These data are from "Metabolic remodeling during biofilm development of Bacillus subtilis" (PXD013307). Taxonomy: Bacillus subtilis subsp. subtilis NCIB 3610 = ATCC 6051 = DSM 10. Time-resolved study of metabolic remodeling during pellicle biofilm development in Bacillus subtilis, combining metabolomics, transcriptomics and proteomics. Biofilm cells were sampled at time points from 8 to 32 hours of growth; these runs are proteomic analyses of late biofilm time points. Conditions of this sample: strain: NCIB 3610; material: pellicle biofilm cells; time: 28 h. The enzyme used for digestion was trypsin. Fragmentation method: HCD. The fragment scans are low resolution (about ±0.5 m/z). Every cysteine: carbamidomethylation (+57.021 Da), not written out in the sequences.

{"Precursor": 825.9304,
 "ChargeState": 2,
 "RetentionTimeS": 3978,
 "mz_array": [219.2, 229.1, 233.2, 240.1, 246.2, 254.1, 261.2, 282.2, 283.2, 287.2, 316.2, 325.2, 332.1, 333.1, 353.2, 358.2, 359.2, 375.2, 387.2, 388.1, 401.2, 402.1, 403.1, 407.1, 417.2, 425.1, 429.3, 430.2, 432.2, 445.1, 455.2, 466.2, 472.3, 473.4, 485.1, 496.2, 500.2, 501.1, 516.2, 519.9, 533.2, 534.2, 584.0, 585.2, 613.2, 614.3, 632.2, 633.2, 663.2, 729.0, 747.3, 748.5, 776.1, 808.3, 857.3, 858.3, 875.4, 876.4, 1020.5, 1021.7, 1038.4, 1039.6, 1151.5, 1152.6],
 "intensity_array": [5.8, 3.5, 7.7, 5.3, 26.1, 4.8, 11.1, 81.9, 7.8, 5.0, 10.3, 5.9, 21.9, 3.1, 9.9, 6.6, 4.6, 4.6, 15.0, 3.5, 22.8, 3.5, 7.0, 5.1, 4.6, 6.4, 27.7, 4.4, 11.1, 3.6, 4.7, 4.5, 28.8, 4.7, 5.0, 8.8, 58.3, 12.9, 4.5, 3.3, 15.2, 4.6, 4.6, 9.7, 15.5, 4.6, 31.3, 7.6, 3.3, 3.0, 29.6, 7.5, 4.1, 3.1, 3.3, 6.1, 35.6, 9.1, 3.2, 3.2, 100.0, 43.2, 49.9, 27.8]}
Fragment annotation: 246.2 (y2 +AR); 375.2 (y3 +E); 432.2 (y4 +G); 533.2 (y5 +T); 632.2 (y6 +V); 747.3 (y7 +D); 875.4 (y8 +Q); 1038.4 (y9 +Y); 519.9 (y9++); 1151.5 (y10 +I); 282.2 (b3 +PAL); 429.3 (b4 +F); 500.2 (b5 +A); 613.2 (b6 +I); 229.1 (y2-NH3); 358.2 (y3-NH3); 516.2 (y5-NH3); 857.3 (y8-H2O); 858.3 (y8-NH3); 1020.5 (y9-H2O); 254.1 (a3); 401.2 (a4); 472.3 (a5); 430.2 (b4 iso1); 501.1 (b5 iso1); 534.2 (y5 iso1); 633.2 (y6 iso1); 876.4 (y8 iso1); 1039.6 (y9 iso1); 1152.6 (y10 iso1)
Call: PALFAIYQDVTGEAR
Confidence in the match: 99%
Could also be: none in contention
Mods: none; Elemental formula: C75H115N19O23; Monoisotopic mass: 1649.8413 Da; Share of listed intensity explained: 76%; Backbone bonds with an ion: 11 of 14; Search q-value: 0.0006; Taxon: Bacillus subtilis; Termini: one end was not made by the enzyme; Order not fixed by the main ion series: P1-L3, A14-R15